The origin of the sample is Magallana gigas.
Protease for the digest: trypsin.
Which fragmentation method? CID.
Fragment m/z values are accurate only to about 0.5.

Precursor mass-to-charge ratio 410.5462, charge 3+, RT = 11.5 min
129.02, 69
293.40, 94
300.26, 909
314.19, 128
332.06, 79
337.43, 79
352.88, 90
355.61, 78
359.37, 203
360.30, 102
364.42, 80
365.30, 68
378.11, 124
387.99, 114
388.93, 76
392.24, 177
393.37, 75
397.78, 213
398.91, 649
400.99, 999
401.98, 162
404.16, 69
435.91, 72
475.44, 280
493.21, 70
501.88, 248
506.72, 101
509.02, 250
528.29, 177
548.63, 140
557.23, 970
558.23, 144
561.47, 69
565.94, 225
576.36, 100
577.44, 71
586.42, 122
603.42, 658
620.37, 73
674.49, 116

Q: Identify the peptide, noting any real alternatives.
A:
- VQHYVQDNVK (99%)

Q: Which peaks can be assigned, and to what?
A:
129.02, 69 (unknown)
293.40, 94 (y5-H2O++)
300.26, 909 (unknown)
314.19, 128 (b5++)
332.06, 79 (unknown)
337.43, 79 (unknown)
352.88, 90 (unknown)
355.61, 78 (unknown)
359.37, 203 (unknown)
360.30, 102 (unknown)
364.42, 80 (unknown)
365.30, 68 (unknown)
378.11, 124 (unknown)
387.99, 114 (unknown)
388.93, 76 (unknown)
392.24, 177 (unknown)
393.37, 75 (unknown)
397.78, 213 (unknown)
398.91, 649 (unknown)
400.99, 999 (unknown)
401.98, 162 (unknown)
404.16, 69 (unknown)
435.91, 72 (b7++)
475.44, 280 (y4)
493.21, 70 (unknown)
501.88, 248 (y8++)
506.72, 101 (unknown)
509.02, 250 (unknown)
528.29, 177 (b4)
548.63, 140 (unknown)
557.23, 970 (unknown)
558.23, 144 (unknown)
561.47, 69 (unknown)
565.94, 225 (y9++)
576.36, 100 (unknown)
577.44, 71 (unknown)
586.42, 122 (unknown)
603.42, 658 (y5)
620.37, 73 (unknown)
674.49, 116 (unknown)

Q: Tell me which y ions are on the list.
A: y4, y5, y8 and y9.

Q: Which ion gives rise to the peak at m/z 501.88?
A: You are looking at y8++ at m/z 501.88, which corresponds to the last 8 residues (HYVQDNVK), charge 2+.

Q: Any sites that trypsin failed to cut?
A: No, none.

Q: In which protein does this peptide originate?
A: phosphoenolpyruvate carboxykinase (GTP) (A0A8W8KGD5), residues 62 to 71 (shared; other genes: 2).